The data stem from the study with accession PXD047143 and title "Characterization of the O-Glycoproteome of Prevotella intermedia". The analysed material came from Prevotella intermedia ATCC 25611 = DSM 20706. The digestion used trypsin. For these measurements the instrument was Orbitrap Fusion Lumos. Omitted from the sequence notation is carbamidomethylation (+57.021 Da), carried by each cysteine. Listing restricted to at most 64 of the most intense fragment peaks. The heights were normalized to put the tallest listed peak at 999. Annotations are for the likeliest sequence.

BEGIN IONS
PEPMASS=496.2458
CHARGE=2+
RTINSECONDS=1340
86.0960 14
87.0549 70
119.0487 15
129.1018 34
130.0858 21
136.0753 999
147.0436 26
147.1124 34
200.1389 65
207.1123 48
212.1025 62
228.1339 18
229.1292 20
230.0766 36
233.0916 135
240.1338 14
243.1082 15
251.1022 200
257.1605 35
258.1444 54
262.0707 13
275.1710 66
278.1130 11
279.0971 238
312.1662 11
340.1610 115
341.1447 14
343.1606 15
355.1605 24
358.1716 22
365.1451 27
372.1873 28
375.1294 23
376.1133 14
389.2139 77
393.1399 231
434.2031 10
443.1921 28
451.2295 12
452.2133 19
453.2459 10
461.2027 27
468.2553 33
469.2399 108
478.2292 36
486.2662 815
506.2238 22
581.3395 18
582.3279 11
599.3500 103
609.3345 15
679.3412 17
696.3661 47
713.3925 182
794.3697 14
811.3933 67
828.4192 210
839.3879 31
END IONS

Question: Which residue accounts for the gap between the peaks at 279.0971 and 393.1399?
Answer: gap=114.0428; residue=asparagine (N); residue mass=114.0429

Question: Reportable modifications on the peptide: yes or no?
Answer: No reportable modification.

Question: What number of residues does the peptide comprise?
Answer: Number of residues: 8.

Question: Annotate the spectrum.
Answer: 147.1124 y1 +K | 275.1710 y2 +Q | 389.2139 y3 +N | 486.2662 y4 +P | 599.3500 y5 +L | 713.3925 y6 +N | 828.4192 y7 +D | 279.0971 b2 +YD | 393.1399 b3 +N | 506.2238 b4 +L | 129.1018 y1-H2O | 130.0858 y1-NH3 | 257.1605 y2-H2O | 258.1444 y2-NH3 | 372.1873 y3-NH3 | 468.2553 y4-H2O | 469.2399 y4-NH3 | 582.3279 y5-NH3 | 696.3661 y6-NH3 | 811.3933 y7-NH3 | 375.1294 b3-H2O | 376.1133 b3-NH3 | 251.1022 a2 | 365.1451 a3 | 478.2292 a4 | 200.1389 internal NL-CO | 212.1025 internal PN | 228.1339 internal NL | 230.0766 internal DN | 243.1082 internal NQ | 340.1610 internal PNQ | 343.1606 internal DNL | 453.2459 internal LPNQ | 86.0960 immonium L/I | 87.0549 immonium N | 136.0753 immonium Y

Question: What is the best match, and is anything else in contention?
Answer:
  YDNLPNQK [very strong]

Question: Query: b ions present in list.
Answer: b2, b3 and b4.

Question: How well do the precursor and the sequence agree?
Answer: The m/z calculates to 496.2458, so the error is 0.0 ppm.